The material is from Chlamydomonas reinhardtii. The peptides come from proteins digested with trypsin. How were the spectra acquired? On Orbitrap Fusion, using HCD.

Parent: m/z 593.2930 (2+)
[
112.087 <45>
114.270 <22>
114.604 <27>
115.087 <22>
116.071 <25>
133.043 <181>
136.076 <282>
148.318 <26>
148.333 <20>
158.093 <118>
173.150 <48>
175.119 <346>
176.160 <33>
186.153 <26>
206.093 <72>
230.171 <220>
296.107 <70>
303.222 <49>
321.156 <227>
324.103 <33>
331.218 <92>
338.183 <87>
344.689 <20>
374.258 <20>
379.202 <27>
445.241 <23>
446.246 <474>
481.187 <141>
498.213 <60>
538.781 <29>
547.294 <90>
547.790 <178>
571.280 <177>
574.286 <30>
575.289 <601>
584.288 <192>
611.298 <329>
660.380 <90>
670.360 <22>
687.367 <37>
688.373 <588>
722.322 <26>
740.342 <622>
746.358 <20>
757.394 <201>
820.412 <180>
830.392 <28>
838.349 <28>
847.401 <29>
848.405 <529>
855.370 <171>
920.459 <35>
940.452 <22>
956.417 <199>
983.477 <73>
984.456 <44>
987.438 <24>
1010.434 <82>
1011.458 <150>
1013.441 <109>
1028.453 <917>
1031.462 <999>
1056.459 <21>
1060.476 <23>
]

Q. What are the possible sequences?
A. (tmt)-TDELC(cam)YR
ID confidence: 99%

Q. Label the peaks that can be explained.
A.
112.09 Imm-R-NH3
133.04 Imm-C(cam)
136.08 Imm-Y
158.09 y1-NH3+
175.12 y1+
230.17 whole tag
296.11 internal C(cam)Y-CO
303.22 a1+
321.16 y2-NH3+
324.10 internal C(cam)Y
331.22 b1+
338.18 y2+
446.25 b2+
481.19 y3-NH3+
498.21 y3+
547.29 a3+
575.29 b3+
584.29 parent-H2O++
611.30 y4+
660.38 a4+
670.36 b4-H2O+
688.37 b4+
740.34 y5+
820.41 a5+
830.39 b5-H2O+
838.35 y6-NH3+
848.41 b5+
855.37 y6+
983.48 a6+
1011.46 b6+

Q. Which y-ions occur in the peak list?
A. y1, y2, y3, y4, y5 and y6.

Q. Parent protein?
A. Pherophorin domain-containing protein (CHLRE_09g409901v5, A0A2K3DFJ2), residues 91 to 97.